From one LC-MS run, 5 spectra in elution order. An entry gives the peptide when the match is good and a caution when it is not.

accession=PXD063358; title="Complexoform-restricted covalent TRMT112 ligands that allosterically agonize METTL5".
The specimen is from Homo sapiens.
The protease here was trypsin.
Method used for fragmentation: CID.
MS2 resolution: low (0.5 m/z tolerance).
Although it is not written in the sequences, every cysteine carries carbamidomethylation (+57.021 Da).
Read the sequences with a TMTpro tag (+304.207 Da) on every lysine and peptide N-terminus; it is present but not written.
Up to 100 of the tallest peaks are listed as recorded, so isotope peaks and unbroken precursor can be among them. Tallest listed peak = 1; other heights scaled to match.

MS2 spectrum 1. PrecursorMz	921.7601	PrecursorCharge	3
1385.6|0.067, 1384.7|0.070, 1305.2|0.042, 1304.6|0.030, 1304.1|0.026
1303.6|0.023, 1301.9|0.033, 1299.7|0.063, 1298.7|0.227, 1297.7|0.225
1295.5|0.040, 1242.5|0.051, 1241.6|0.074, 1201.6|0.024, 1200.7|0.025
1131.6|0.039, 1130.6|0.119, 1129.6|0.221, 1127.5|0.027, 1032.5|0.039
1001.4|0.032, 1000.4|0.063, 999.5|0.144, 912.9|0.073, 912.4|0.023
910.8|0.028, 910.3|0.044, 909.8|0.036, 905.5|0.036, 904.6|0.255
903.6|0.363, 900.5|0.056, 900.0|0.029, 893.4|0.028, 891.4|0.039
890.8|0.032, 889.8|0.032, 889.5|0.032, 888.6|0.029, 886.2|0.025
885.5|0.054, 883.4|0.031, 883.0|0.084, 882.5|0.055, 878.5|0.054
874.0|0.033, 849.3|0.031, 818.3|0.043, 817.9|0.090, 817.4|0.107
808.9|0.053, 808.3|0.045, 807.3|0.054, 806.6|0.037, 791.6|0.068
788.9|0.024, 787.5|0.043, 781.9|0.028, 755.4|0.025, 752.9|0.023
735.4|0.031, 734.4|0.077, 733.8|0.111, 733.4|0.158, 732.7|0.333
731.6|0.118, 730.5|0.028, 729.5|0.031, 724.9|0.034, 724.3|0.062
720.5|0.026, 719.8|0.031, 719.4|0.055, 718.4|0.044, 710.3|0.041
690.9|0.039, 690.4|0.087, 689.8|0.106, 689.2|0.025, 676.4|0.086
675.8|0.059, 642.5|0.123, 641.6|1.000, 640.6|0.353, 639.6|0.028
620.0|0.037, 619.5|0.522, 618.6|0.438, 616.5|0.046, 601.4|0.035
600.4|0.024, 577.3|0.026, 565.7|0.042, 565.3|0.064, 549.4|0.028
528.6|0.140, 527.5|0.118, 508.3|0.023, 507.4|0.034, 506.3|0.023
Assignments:
- 577.3: y4
- 640.6: y11-H2O^2
- 689.8: b11^2
- 733.4: b12^2
- 755.4: b4
- 807.3: y6
- 817.4: b14^2
- 999.5: b6
- 1000.4: b6 13C
- 1032.5: y8
- 1127.5: b8
- 1129.6: y9
- 1130.6: y9 13C
- 1200.7: y10
- 1241.6: b10
- 1242.5: b10 13C
- 1297.7: y11
- 1298.7: y11 13C
- 1384.7: y12
- 1385.6: y12 13C
Peptide: YTGEEDGAGGHSPAPPQTEECLR at M+1 - high
Calculated monoisotopic mass: 2761.2574 Da | From protein: ATP-dependent DNA helicase Q5 (RECQL5, O94762) | Species: Homo sapiens

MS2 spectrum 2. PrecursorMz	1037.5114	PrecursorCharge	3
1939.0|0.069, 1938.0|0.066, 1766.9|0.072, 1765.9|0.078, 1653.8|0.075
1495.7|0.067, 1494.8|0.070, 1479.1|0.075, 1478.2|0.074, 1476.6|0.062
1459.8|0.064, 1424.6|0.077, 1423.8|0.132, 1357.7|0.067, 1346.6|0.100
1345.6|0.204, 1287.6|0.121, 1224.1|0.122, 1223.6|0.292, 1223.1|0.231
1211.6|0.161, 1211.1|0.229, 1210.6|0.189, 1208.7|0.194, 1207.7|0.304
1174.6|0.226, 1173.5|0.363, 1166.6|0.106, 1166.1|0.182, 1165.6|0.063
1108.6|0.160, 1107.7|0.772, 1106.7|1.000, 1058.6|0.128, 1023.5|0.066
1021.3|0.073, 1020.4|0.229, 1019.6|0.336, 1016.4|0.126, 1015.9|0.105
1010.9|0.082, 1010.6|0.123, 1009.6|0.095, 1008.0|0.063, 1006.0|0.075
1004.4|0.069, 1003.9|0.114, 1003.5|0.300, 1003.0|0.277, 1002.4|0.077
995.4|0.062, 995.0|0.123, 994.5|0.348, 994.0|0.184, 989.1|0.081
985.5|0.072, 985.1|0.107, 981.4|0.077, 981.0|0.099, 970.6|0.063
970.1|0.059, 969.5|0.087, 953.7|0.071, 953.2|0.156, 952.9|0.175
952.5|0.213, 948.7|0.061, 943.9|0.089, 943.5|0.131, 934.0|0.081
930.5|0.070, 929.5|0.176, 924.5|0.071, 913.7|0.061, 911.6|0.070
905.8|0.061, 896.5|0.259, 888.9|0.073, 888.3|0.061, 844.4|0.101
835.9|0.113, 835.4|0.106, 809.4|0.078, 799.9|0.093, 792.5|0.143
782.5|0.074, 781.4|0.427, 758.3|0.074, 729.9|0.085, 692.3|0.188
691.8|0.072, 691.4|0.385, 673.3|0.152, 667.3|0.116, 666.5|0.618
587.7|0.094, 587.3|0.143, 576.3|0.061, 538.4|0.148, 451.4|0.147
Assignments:
- 451.4: y1
- 538.4: y2
- 576.3: b3
- 587.3: b8^2
- 666.5: y4
- 673.3: b4-H2O or b10^2
- 691.4: b4
- 729.9: b11^2
- 758.3: b12^2
- 781.4: y5
- 782.5: y5 13C
- 792.5: b5
- 799.9: b13-H2O^2
- 835.4: b14-H2O^2
- 844.4: b14^2
- 896.5: y6
- 911.6: b6-H2O
- 929.5: b6
- 930.5: b6 13C
- 943.5: b16-H2O^2
- 952.5: b16^2
- 969.5: y17^2
- 994.0: b17-H2O^2
- 1003.0: b17^2
- 1009.6: y7
- 1058.6: b7
- 1106.7: y8
- 1107.7: y8 13C
- 1165.6: b20^2
- 1173.5: b8
- 1174.6: b8 13C
- 1207.7: y9
- 1208.7: y9 13C
- 1211.1: y21^2
- 1223.1: b21^2
- 1345.6: b10
- 1346.6: b10 13C
- 1423.8: y11
- 1424.6: y11 13C
- 1494.8: y12
- 1495.7: y12 13C
- 1765.9: y15
- 1766.9: y15 13C
- 1938.0: y17
- 1939.0: y17 13C
Peptide: AVTDTHEN(+0.98)GDLGTASETPLDDGASK - high
Calculated monoisotopic mass: 3109.5184 Da | From protein: Golgi-associated PDZ and coiled-coil motif-containing protein (GOPC, Q9HD26) | Species: Homo sapiens

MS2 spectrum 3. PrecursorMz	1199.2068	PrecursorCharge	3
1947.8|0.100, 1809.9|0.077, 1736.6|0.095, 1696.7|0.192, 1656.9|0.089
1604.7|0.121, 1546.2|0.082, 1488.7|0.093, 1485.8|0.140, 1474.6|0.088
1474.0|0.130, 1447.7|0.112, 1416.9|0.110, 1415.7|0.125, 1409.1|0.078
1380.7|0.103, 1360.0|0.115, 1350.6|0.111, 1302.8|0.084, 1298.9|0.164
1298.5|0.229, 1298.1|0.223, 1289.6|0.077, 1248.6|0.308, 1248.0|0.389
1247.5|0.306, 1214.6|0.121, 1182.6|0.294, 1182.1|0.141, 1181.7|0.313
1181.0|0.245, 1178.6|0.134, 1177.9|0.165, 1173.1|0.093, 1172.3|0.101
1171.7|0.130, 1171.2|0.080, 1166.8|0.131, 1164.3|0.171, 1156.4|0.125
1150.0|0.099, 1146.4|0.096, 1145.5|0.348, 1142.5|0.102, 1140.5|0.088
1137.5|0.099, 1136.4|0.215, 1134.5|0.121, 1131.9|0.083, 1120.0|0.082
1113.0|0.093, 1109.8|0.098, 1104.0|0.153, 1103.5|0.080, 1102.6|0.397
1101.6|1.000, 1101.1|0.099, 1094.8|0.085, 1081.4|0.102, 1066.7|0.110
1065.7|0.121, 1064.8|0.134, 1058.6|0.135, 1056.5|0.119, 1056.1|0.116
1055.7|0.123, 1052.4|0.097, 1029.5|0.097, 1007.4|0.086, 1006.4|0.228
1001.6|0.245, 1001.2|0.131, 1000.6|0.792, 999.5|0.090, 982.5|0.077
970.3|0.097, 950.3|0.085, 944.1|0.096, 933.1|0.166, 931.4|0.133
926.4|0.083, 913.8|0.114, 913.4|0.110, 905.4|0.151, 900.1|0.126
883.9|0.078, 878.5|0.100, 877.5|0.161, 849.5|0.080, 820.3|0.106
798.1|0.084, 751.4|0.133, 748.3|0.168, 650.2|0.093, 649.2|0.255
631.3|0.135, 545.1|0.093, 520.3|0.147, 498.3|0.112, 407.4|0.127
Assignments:
- 520.3: y4
- 631.3: b4-H2O or y5-H2O
- 649.2: y5
- 650.2: y5 13C
- 748.3: y6
- 877.5: y7
- 878.5: y7 13C
- 905.4: y15^2
- 950.3: b16^2
- 970.3: y16^2
- 982.5: b7-H2O
- 1000.6: b7
- 1006.4: y8
- 1007.4: y8 13C
- 1055.7: y18^2
- 1101.6: b8
- 1102.6: b8 13C
- 1145.5: b19^2
- 1248.0: y22^2
- 1298.5: y23^2
- 1350.6: b23-H2O^2
- 1474.0: b25^2 or y26^2
- 1485.8: b12
- 1656.9: b14
- 1696.7: y14
- 1809.9: y15
Peptide: SISGSTYTPSEAGNELDM(+15.99)ELGEEEVEEESR at M+1 - fairly high
Calculated monoisotopic mass: 3593.6011 Da | From protein: Repressor of RNA polymerase III transcription MAF1 homolog (MAF1, Q9H063) | Species: Homo sapiens

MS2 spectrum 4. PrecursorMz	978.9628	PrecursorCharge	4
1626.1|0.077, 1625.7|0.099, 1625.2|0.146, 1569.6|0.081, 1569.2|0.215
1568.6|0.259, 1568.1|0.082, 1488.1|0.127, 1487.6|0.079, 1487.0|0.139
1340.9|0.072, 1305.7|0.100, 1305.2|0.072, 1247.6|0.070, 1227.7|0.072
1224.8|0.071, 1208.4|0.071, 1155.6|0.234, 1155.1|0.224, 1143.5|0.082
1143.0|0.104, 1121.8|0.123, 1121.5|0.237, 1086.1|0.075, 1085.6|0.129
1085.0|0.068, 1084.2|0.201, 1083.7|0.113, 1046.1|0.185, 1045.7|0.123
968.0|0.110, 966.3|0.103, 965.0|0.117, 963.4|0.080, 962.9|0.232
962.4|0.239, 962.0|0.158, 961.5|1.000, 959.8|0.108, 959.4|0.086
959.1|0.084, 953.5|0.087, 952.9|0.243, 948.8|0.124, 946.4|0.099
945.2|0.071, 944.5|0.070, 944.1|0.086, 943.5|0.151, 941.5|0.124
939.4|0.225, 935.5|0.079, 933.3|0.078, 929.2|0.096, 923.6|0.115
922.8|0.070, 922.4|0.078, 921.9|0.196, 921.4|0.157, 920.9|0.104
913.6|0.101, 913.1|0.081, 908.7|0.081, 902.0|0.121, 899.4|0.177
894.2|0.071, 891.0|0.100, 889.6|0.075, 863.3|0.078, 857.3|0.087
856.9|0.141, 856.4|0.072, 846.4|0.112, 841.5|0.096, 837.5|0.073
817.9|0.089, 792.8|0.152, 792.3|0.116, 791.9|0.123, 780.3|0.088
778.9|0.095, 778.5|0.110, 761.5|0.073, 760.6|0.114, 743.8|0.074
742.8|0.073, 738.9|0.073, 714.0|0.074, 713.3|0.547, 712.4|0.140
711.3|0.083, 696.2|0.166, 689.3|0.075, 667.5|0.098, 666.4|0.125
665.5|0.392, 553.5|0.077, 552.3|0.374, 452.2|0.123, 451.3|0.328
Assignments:
- 451.3: y1
- 452.2: y1 13C
- 552.3: y2
- 665.5: y3
- 666.4: y3 13C
- 742.8: b9^2
- 760.6: y4-H2O
- 778.5: y4
- 792.3: b10^2
- 856.9: b11^2
- 921.4: b12^2 or a5
- 923.6: y5-H2O
- 941.5: y5
- 965.0: b13^2
- 1085.6: b15^2
- 1143.0: b16^2
- 1155.6: y7
- 1227.7: b7
- 1568.6: b23^2
- 1625.2: b24^2
Peptide: RQ(+0.98)DEDYDEQVEESLQDEDDNDVYILTK - low or RQDEDYDEQ(+0.98)VEESLQDEDDNDVYILTK - low
From protein: Importin-5 (IPO5, O00410) | Species: Homo sapiens

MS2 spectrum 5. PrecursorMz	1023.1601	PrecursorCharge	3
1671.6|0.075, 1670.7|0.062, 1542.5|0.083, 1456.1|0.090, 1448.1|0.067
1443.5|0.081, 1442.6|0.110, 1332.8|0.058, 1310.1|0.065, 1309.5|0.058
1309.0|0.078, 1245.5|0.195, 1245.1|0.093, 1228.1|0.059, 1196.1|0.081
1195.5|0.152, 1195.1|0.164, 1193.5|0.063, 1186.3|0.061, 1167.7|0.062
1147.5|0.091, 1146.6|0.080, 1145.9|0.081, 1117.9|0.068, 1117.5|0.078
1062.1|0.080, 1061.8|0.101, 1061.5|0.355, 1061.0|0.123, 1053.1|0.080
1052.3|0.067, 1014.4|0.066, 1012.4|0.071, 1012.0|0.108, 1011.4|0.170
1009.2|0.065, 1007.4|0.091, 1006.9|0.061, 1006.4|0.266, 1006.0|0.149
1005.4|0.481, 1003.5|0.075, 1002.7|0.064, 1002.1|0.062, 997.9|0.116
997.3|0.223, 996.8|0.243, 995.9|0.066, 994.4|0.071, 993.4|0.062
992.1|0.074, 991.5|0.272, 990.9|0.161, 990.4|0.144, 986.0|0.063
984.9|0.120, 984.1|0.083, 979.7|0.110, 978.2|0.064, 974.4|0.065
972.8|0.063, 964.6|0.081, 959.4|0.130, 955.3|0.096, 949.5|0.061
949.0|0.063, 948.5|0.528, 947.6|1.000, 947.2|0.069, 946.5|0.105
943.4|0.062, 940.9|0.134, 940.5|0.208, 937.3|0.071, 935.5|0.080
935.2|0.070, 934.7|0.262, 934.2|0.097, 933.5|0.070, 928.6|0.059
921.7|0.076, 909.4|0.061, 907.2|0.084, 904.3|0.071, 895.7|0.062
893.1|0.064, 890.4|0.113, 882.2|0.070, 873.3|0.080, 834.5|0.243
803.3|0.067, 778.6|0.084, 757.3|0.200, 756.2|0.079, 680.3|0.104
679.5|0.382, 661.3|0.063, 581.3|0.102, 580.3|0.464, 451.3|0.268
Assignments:
- 451.3: y1
- 580.3: y2
- 581.3: y2 13C
- 679.5: y3
- 680.3: y3 13C
- 778.6: y4
- 834.5: b5
- 947.6: b6
- 948.5: b6 13C
- 990.9: prec-H3PO4^3
- 1003.5: y14-H2O^2
- 1012.0: y15-H3PO4^2
- 1061.5: y15^2
- 1117.5: y16^2
- 1147.5: y18-H3PO4^2
- 1167.7: y7
- 1195.1: b18^2
Peptide: EQNSALPTSS(+79.97)QDEELM(+15.99)EVVEK - low or EQNSALPTS(+79.97)SQDEELM(+15.99)EVVEK - low or EQNSALPT(+79.97)SSQDEELM(+15.99)EVVEK - very low
From protein: Serine/arginine repetitive matrix protein 2 (SRRM2, Q9UQ35) | Species: Homo sapiens